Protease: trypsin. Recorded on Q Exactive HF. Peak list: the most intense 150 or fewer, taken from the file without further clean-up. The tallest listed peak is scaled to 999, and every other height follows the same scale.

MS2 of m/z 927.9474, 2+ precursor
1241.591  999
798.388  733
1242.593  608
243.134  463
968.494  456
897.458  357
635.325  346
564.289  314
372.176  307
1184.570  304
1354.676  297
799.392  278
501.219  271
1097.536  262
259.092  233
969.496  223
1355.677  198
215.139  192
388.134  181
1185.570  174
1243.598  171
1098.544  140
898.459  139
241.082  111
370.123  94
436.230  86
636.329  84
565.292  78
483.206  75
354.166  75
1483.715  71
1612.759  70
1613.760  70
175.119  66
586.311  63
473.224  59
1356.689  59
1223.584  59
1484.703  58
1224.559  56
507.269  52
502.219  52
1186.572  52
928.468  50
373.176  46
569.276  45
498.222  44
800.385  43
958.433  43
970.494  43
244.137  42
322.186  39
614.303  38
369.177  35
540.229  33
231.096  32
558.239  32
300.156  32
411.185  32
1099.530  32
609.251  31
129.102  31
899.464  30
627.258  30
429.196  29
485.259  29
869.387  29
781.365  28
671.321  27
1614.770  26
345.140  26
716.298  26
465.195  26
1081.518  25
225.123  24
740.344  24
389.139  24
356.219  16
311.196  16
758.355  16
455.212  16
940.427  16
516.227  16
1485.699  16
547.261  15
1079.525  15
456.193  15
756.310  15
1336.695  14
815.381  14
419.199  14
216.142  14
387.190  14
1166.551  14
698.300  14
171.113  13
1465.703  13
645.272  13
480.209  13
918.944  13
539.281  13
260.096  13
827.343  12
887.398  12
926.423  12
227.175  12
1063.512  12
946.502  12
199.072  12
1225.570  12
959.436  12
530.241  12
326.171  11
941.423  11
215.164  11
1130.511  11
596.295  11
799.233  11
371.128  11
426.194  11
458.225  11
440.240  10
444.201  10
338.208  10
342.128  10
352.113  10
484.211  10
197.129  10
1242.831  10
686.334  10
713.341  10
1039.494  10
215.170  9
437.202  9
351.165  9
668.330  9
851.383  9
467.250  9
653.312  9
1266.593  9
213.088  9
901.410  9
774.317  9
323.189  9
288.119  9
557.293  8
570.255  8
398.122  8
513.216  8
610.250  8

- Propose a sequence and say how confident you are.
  {"IEEELGSEAVYAGANFR": "confident"}

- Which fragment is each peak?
  175.119 y1 | 322.186 y2 | 436.230 y3 | 507.269 y4 | 564.289 y5 | 635.325 y6 | 798.388 y7 | 897.458 y8 | 968.494 y9 | 1097.536 y10 | 1184.570 y11 | 1241.591 y12 | 1354.676 y13 | 1483.715 y14 | 1612.759 y15 | 243.134 b2 | 372.176 b3 | 501.219 b4 | 614.303 b5 | 671.321 b6 | 758.355 b7 | 887.398 b8 | 958.433 b9 | 419.199 y3-NH3 | 547.261 y5-NH3 | 781.365 y7-NH3 | 1079.525 y10-H2O | 1166.551 y11-H2O | 1223.584 y12-H2O | 1224.559 y12-NH3 | 1465.703 y14-H2O | 225.123 b2-H2O | 354.166 b3-H2O | 483.206 b4-H2O | 596.295 b5-H2O | 653.312 b6-H2O | 740.344 b7-H2O | 869.387 b8-H2O | 940.427 b9-H2O | 1039.494 b10-H2O | 215.139 a2 | 473.224 a4 | 586.311 a5 | 918.944 p-H2O 2+ | 171.113 internal LG | 231.096 internal EE-CO | 241.082 internal EE-H2O | 259.092 internal EE | 288.119 internal SEA | 300.156 internal ELG | 345.140 internal GSEA | 370.123 internal EEE-H2O | 387.190 internal ELGS | 388.134 internal EEE | 429.196 internal EELG | 216.142 a2 M+1 | 244.137 b2 M+1 | 260.096 internal EE M+1 | 323.189 y2 M+1 | 371.128 internal EEE-H2O M+1 | 373.176 b3 M+1 | 389.139 internal EEE M+1 | 484.211 b4-H2O M+1 | 502.219 b4 M+1 | 565.292 y5 M+1 | 636.329 y6 M+1 | 799.392 y7 M+1 | 898.459 y8 M+1 | 899.464 y8 M+2 | 941.423 b9-H2O M+1 | 959.436 b9 M+1 | 969.496 y9 M+1 | 970.494 y9 M+2 | 1098.544 y10 M+1 | 1185.570 y11 M+1 | 1186.572 y11 M+2 | 1225.570 y12-NH3 M+1 | 1242.593 y12 M+1 | 1243.598 y12 M+2 | 1355.677 y13 M+1 | 1356.689 y13 M+2 | 1613.760 y15 M+1 | 1614.770 y15 M+2

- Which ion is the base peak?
  Ion y12 is the peak at m/z 1241.591: the last 12 residues (GSEAVYAGANFR), charge 1+.